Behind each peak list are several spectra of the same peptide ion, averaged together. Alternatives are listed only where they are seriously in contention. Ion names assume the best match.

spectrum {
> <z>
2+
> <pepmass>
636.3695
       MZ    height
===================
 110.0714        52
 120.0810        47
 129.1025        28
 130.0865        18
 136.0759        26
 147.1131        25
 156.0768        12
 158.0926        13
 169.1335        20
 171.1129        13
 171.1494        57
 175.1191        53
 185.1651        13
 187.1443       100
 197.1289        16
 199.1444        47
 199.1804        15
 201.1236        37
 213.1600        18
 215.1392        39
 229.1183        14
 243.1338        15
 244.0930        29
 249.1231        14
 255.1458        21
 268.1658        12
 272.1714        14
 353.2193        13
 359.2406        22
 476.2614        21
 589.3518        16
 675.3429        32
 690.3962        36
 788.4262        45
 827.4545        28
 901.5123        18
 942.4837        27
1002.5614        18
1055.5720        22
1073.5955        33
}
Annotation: 175.1191 [y1]; 359.2406 [y3]; 675.3429 [y6]; 788.4262 [y7]; 901.5123 [y8]; 1002.5614 [y9]; 1073.5955 [y10]; 199.1444 [b2]; 158.0926 [y1-NH3]; 353.2193 [b4-H2O]; 171.1494 [a2]
Putative peptide: VVATILSNDALR
Confidence: 99%
Chemical formula: C55H98N16O18 | Calculated monoisotopic mass: 1270.7245 Da | Backbone bonds with an ion: 7 of 11 | From protein: Aspartate aminotransferase (aspC, P00509) | Species: Escherichia coli | Stretches of unproven order: S7-D9, A10-L11

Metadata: Source species: Escherichia coli. Fragmentation was done with HCD.